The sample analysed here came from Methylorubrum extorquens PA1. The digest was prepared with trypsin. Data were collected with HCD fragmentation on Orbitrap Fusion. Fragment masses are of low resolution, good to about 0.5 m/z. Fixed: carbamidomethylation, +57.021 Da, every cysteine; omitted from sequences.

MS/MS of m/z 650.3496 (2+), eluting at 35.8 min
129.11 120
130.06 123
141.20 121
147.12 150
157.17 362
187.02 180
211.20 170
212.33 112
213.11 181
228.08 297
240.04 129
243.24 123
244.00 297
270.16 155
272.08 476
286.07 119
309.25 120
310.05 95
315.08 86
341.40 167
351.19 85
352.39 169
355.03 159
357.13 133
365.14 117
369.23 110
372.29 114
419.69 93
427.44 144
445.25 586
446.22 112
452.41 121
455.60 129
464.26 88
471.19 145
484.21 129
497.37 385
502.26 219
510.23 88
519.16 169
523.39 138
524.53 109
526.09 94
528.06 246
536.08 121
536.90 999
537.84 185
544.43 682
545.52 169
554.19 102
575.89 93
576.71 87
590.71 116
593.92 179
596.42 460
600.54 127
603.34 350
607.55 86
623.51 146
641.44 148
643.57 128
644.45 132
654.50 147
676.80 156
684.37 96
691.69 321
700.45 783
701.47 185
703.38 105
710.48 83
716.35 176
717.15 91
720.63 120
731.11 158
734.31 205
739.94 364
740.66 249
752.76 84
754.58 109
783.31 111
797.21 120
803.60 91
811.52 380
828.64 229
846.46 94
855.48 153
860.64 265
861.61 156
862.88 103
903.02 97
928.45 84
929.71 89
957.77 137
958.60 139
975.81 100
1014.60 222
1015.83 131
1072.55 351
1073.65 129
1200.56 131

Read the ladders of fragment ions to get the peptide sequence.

The neutral mass of the precursor (m/z 650.3496, 2+) is 1298.685 Da.

The y ions, taken from the C-terminus, build up from water plus a proton (19.018):
y1 147.12: +128.10 = K/Q
y? 445.25: +298.13 = a gap, not read here
y? 544.43: +99.18 = V
y? 643.57: +99.14 = V
y? 700.45: +56.88 = G
y? 828.64: +128.19 = K/Q
y? 1014.60: +185.96 = a gap that could be W, or A + D, or E + G, or S + V
y? 1200.56: +185.96 = a gap that could be W, or A + D, or E + G, or S + V
Step from the final y ion to the whole peptide (MH+): 99.13 = V

In the b series, reading runs from the N-terminus and begins at a proton (1.007):
b? 157.17: +156.16 = a gap that could be R, or G + V
b? 286.07: +128.90 = E
b? 855.48: +569.41 = a gap, not read here

Joining the ladders at b 157.17 and y 1200.56: 57.03 = G

What the steps support is VGE[185.96 Da](K/Q)GVV[298.13 Da](K/Q); they leave the rest open.

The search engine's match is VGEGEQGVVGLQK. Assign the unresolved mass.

- GE: calculated 186.064, observed 185.96
- GLQ: calculated 298.164, observed 298.13
Peptide mass: 1298.683 Da (calculated).

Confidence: firm
Ions assigned: 129.11 is a_2 or y_1-H2O, 147.12 is y_1, 157.17 is b_2, 286.07 is b_3, 445.25 is y_4, 446.22 is y_4 13C, 544.43 is y_5, 545.52 is y_5 13C, 641.44 is precursor-H2O²⁺, 643.57 is y_6, 700.45 is y_7, 701.47 is y_7 13C, 811.52 is y_8-NH3, 828.64 is y_8, 855.48 is b_9, 1014.60 is y_10, 1200.56 is y_12